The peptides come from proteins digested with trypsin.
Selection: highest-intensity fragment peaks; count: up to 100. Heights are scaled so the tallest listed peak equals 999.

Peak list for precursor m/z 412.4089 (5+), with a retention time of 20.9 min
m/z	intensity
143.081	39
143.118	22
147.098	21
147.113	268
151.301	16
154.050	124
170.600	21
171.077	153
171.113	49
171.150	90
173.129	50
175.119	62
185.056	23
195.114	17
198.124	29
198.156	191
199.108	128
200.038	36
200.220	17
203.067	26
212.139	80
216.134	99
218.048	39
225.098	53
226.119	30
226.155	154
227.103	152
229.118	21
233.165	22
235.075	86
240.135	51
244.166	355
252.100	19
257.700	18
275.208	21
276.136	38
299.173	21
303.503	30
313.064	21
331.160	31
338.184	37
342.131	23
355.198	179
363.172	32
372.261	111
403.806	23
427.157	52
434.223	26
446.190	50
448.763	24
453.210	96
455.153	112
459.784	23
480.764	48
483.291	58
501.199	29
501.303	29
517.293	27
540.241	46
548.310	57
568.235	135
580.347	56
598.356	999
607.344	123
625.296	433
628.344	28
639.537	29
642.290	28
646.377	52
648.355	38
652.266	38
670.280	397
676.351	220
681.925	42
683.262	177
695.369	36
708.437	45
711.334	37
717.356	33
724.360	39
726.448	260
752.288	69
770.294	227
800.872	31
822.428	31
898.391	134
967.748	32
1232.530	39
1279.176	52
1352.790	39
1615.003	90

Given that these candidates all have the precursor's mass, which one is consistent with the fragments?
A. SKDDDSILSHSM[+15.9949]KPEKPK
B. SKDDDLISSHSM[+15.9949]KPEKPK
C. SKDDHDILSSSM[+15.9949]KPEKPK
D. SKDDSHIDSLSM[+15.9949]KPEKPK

Choice D, SKDDSHIDSLSM[+15.9949]KPEKPK.

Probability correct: 0.99
Fragment ions: 147.113 -> y_1 +K, 244.166 -> y_2 +P, 372.261 -> y_3 +K, 501.303 -> y_4 +E, 598.356 -> y_5 +P, 726.448 -> y_6 +K, 480.764 -> y_8 2+ +SM[+15.9949], 216.134 -> b_2 +SK, 331.160 -> b_3 +D, 446.190 -> b_4 +D, 670.280 -> b_6 +SH, 898.391 -> b_8 +ID, 226.155 -> y_2-H2O, 483.291 -> y_4-H2O, 580.347 -> y_5-H2O, 708.437 -> y_6-H2O, 448.763 -> y_8-CH4SO 2+, 198.124 -> b_2-H2O, 199.108 -> b_2-NH3, 652.266 -> b_6-H2O, 185.056 -> int DS-H2O, 203.067 -> int DS, 225.098 -> int SH, 227.103 -> int PE, 229.118 -> int ID, 235.075 -> int SM[+15.9949], 276.136 -> int M[+15.9949]K, 338.184 -> int SHI, 355.198 -> int KPE, 363.172 -> int SM[+15.9949]K, 453.210 -> int DSHI, 455.153 -> int DDSH